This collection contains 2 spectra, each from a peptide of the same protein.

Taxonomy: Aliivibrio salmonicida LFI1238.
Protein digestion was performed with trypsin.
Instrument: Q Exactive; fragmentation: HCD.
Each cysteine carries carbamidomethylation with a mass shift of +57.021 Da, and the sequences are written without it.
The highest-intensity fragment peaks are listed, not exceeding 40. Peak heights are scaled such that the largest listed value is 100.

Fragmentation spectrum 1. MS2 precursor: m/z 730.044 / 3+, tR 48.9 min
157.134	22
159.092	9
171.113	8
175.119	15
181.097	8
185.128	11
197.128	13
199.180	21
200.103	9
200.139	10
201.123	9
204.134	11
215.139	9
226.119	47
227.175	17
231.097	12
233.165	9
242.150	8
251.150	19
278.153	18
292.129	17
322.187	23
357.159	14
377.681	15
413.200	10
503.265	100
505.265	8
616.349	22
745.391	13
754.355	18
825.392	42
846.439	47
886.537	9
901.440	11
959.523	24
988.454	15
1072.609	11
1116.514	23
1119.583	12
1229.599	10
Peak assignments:
278.15 y2 +MK
503.27 y4 +PQ
616.35 y5 +L
745.39 y6 +E
846.44 y7 +T
959.52 y8 +I
1072.61 y9 +L
251.15 b2 +LH
322.19 b3 +A
754.36 b7
377.68 b7++
825.39 b8 +A
413.20 b8++
988.45 b9 +Y
1116.51 b10 +Q
1229.60 b11 +L
157.13 internal-AL-CO
171.11 internal-LG
185.13 internal-AL
197.13 internal-IT-H2O
199.18 internal-LI-CO
215.14 internal-IT
226.12 internal-PQ
227.18 internal-LI
231.10 internal-TE
242.15 internal-QL
292.13 internal-YQ
357.16 internal-PQM
Top candidate: LHALGM[Oxidation]DAYQLITELPQMK [99%]

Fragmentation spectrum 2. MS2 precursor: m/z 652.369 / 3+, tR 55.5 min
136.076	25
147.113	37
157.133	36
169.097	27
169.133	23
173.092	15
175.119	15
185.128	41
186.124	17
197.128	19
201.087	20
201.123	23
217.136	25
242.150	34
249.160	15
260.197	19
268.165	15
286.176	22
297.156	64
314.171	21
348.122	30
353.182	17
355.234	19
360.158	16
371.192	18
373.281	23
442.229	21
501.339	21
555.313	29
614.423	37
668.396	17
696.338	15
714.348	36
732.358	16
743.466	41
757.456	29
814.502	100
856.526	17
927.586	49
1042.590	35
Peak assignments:
147.11 y1 +K
260.20 y2 +I
373.28 y3 +L
501.34 y4 +Q
614.42 y5 +I
743.47 y6 +E
814.50 y7 +A
927.59 y8 +I
185.13 b2 +LA
286.18 b3 +T
732.36 b7
268.17 b3-H2O
714.35 b7-H2O
157.13 a2
169.10 internal-PA
173.09 internal-AT
201.09 internal-AE
201.12 internal-LS
242.15 internal-QI
297.16 internal-PAQ
314.17 internal-IAE
348.12 internal-TMD
353.18 internal-EIQ-H2O
355.23 internal-IQL
360.16 internal-MDL
371.19 internal-EIQ
442.23 internal-QIAE
Top candidate: LATMDLSPAQIAEIQLIK [99%]

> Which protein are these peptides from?
Penicillin-binding protein activator LpoA (lpoA, B6ELI5).

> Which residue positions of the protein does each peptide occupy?
LATMDLSPAQIAEIQLIK (89-106), LHALGMDAYQLITELPQMK (549-567).

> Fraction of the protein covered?
A total of 37 of 603 residues (6%).